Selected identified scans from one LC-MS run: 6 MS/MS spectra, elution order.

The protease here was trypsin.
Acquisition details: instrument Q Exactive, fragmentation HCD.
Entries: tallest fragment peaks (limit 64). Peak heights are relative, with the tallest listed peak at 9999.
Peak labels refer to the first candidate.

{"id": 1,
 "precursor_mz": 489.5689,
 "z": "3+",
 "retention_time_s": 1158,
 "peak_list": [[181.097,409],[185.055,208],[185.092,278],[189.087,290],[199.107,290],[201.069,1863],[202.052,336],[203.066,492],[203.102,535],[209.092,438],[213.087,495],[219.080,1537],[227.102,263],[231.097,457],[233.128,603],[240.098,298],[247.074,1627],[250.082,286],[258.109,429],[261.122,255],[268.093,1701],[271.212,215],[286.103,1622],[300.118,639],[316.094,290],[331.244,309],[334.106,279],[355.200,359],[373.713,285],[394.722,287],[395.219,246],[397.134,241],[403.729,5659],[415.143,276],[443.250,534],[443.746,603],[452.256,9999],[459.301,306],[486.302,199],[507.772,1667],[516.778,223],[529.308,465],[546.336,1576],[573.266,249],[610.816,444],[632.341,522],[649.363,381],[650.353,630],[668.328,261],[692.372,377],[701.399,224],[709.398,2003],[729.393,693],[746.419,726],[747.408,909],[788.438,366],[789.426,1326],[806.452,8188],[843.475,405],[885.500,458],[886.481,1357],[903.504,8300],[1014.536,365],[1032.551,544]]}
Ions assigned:
y8 903.504
y8(2+) 452.256
y9 1032.551
y9(2+) 516.778
y8-H2O 885.500
y8-NH3 886.481
y8-H2O(2+) 443.250
y8-NH3(2+) 443.746
y9-H2O 1014.536
y9-H2O(2+) 507.772
Top hit: M[Oxidation]ADTETDQGLNKK (prob. 85%); alternatively something unlisted (prob. 15%)
Modified residues: oxidation on M1 | Formula: C58H99N17O25S | Neutral mass: 1465.685 Da | Order not shown by the fragments: M1-T4, T6-K13

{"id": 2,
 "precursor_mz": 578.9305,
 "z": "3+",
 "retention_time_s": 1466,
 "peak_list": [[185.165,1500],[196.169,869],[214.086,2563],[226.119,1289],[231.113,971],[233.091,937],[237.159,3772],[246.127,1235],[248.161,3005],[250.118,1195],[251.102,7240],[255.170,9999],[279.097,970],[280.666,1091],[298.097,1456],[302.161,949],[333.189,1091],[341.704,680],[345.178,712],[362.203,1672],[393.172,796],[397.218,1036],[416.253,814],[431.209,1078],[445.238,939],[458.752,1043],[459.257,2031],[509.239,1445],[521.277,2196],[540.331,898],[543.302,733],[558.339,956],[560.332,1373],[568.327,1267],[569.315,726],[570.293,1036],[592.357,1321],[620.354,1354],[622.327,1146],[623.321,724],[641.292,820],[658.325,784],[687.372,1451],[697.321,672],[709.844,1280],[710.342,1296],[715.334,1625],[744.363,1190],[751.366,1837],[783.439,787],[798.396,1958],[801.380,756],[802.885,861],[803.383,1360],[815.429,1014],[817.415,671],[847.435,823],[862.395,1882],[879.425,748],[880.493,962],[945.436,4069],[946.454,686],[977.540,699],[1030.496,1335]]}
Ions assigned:
y2 248.161
y6 715.334
y7 862.395
y9 1030.496
y6-H2O 697.321
b2-CH4SO 231.113
Top hit: FM[Oxidation]HC[Carbamidomethyl]LPAFHNSETK (prob. 90%)
Modified residues: oxidation on M2 and carbamidomethylation on C4 | Formula: C76H111N21O22S2 | Neutral mass: 1733.770 Da | Order not shown by the fragments: F1-L5, P6-A7, H9-E12, T13-K14
Apparently also in the isolation window: DYQELM[Oxidation]NTK/2 at m/z 579.26, with b2 279.097, y3 362.203, y4 509.239, y5 622.327, y6 751.366, y7 879.425

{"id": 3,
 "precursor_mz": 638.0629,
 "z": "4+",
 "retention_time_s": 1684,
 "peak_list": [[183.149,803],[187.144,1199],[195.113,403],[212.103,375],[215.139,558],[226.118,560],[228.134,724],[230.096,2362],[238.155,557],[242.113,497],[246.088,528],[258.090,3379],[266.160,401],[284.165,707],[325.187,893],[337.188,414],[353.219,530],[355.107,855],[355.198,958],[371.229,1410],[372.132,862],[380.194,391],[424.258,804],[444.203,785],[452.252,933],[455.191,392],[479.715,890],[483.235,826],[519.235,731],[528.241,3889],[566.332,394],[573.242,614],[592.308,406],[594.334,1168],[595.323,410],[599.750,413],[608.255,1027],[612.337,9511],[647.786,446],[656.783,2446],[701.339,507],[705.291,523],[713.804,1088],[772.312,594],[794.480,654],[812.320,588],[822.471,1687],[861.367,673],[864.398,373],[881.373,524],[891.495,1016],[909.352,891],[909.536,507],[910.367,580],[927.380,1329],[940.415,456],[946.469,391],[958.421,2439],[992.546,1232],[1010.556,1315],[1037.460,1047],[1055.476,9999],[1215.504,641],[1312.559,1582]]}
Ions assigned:
y3 444.203
y4 573.242
y5 701.339
y6 861.367
y7 958.421
y7(2+) 479.715
y8 1055.476
y8(2+) 528.241
y9 1215.504
y9(2+) 608.255
y10 1312.559
y10(2+) 656.783
y11(2+) 713.804
b3 371.229
b6 612.337
b7(2+) 355.198
b8 822.471
b10 1010.556
y2-H2O 266.160
y7-H2O 940.415
y8-H2O 1037.460
y8-H2O(2+) 519.235
y9-NH3(2+) 599.750
y11-NH3(2+) 705.291
b3-H2O 353.219
b9-H2O 891.495
b10-H2O 992.546
a8 794.480
internal-TI-CO 187.144
internal-PP 195.113
internal-NP 212.103
internal-TI 215.139
internal-IN 228.134
internal-PC[Carbamidomethyl]-CO 230.096
internal-PSG 242.113
internal-PC[Carbamidomethyl] 258.090
internal-INP 325.187
internal-NPC[Carbamidomethyl] 372.132
internal-PSGPI 452.252
internal-PPC[Carbamidomethyl]K 483.235
internal-PPC[Carbamidomethyl]KEC[Carbamidomethyl] 772.312
internal-PC[Carbamidomethyl]KEC[Carbamidomethyl]H 812.320
Top hit: KLEPSGPISTINPC[Carbamidomethyl]PPC[Carbamidomethyl]KEC[Carbamidomethyl]HK (prob. 99%)
Modified residues: carbamidomethylation on C14, carbamidomethylation on C17 and carbamidomethylation on C20 | Formula: C108H177N31O34S3 | Neutral mass: 2548.222 Da | Order not shown by the fragments: K1-E3, P4-G6, S9-T10, C20-K22

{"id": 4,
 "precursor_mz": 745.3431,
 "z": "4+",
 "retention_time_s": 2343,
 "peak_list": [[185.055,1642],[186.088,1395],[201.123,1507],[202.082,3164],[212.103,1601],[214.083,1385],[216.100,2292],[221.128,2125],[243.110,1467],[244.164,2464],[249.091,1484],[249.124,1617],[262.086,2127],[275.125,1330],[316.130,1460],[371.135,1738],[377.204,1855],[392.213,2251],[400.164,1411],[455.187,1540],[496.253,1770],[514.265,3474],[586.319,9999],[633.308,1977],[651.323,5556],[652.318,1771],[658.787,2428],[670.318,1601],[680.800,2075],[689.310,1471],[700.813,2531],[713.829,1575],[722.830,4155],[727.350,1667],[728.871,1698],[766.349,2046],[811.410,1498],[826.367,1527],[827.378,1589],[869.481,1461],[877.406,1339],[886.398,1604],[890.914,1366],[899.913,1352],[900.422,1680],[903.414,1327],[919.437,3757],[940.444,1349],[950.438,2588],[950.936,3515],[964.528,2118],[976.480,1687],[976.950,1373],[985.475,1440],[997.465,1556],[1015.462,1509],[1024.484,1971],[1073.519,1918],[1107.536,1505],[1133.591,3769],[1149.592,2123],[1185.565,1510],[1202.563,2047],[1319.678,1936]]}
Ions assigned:
y2 244.164
y6 586.319
y10 1133.591
y11 1319.678
y12(2+) 728.871
y15(2+) 919.437
y21(2+) 1185.565
b2 201.123
internal-MHW 455.187
Top hit: VTM[Oxidation]TC[Carbamidomethyl]SASSSISYMHWYQQKPGTSPK (prob. 90%)
Modified residues: oxidation on M3 and carbamidomethylation on C5 | Formula: C128H196N34O42S3 | Neutral mass: 2977.343 Da | Order not shown by the fragments: V1-T2, M3-C5, S6-I11, S12-M14, Y17-K20, P21-S24, P25-K26

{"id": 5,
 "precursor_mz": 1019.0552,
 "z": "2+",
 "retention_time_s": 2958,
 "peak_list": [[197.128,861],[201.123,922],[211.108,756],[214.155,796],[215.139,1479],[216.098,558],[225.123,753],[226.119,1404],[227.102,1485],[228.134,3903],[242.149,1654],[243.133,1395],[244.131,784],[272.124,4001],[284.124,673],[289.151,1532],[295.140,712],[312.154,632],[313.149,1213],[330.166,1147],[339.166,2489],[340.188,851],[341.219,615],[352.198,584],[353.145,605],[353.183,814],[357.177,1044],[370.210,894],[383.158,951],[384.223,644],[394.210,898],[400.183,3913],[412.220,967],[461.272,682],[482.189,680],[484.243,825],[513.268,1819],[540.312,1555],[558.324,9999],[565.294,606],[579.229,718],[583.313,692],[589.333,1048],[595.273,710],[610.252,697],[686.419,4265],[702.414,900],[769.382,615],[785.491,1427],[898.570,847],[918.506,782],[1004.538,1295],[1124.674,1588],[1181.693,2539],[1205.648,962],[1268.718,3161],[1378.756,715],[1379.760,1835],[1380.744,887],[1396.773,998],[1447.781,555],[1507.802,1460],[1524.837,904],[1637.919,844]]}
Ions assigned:
y5 461.272
y6 558.324
y7 686.419
y8 785.491
y9 898.570
y11 1124.674
y12 1181.693
y13 1268.718
b6 769.382
y6-H2O 540.312
y14-H2O 1379.760
y14-NH3 1380.744
y15-H2O 1507.802
a2 243.133
internal-GAS 216.098
internal-PGA 226.119
internal-GPE 284.124
internal-PGAS 313.149
internal-PEL 340.188
internal-VQL 341.219
internal-QLQ 370.210
internal-PGASV 412.220
Top hit: [Acetyl]-EVQLQESGPELVKPGASVK (prob. 90%)
Modified residues: acetylation on the N-terminus | Formula: C89H149N23O31 | Neutral mass: 2036.096 Da | Order not shown by the fragments: E1-E6, P9-E10, G15-K19

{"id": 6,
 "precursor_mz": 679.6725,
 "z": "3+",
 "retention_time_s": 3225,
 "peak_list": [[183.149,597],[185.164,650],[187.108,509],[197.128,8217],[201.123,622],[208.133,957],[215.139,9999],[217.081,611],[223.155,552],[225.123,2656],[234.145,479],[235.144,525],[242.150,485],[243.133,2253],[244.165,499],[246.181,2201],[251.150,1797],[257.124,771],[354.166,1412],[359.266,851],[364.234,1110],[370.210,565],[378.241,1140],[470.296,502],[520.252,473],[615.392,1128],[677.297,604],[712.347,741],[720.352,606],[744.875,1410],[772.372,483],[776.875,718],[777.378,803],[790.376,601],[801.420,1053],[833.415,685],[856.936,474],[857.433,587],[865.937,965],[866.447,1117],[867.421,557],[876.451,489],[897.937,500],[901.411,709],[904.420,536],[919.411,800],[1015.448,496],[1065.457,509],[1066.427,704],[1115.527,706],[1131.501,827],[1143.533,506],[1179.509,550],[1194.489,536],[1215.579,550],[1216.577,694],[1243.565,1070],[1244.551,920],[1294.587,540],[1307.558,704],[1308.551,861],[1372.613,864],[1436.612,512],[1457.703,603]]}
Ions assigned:
y2 246.181
y3 359.266
y4(2+) 244.165
y8 876.451
y12(2+) 712.347
y13(2+) 776.875
y14(2+) 833.415
y15(2+) 897.937
b2 243.133
y4-NH3 470.296
y13-CH4SO(2+) 744.875
y14-CH4SO(2+) 801.420
y15-CH4SO(2+) 865.937
b2-H2O 225.123
b3-H2O 354.166
b7-H2O 867.421
b9-H2O 1143.533
a2 215.139
internal-GAQ 257.124
internal-GAQL 370.210
y13(2+) 13C 777.378
Top hit: EIELEDRFENM[Oxidation]GAQLVK (prob. 99%)
Modified residues: oxidation on M11 | Formula: C87H141N23O31S | Neutral mass: 2035.996 Da | Order not shown by the fragments: E1-I2, D6-E9, N10-A13, V16-K17